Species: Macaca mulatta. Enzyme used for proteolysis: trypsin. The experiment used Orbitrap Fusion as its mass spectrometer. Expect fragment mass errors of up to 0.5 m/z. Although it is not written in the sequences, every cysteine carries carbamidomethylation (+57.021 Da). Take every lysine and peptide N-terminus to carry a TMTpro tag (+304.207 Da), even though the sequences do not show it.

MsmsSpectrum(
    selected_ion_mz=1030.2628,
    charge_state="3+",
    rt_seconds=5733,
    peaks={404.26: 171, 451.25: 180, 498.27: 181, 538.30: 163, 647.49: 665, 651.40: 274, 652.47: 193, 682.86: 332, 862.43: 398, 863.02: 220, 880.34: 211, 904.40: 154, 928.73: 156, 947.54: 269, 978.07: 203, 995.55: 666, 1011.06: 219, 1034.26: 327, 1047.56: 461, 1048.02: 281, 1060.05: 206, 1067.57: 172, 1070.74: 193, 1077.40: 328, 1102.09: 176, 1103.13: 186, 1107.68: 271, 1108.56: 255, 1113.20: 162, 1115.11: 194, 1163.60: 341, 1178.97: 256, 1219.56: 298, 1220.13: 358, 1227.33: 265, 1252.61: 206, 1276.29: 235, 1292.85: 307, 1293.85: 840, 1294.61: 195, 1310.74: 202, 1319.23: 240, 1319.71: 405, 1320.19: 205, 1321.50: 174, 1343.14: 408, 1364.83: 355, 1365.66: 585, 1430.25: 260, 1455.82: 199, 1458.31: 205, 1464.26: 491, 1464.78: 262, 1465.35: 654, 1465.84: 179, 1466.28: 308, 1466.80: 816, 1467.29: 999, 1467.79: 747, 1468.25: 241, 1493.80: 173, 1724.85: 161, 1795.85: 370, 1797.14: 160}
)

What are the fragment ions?
451.25 = y(1) +K | 538.30 = y(2) +S | 651.40 = y(3) +L | 1293.85 = y(6) +PLK | 647.49 = y(6)^2+ | 1364.83 = y(7) +A | 1493.80 = y(8) +E | 947.54 = y(12)^2+ | 1047.56 = y(14)^2+ +LS | 1343.14 = y(20)^2+ | 404.26 = b(1) +V | 880.34 = b(6) | 995.55 = b(7) +D | 498.27 = b(7)^2+ | 1252.61 = b(10) +LSG | 1365.66 = b(11) +I | 1466.80 = b(12) +T | 1724.85 = b(14) +EE | 1795.85 = b(15) +A | 1220.13 = b(18)^2+ +PLK | 1276.29 = b(19)^2+ +L | 1319.71 = b(20)^2+ +S | 1310.74 = b(20)-18^2+ | 862.43 = y(10)^2+ or b(6)-18

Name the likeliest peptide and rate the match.
- VFSNGADLSGITEEAPLKLSK - 0.99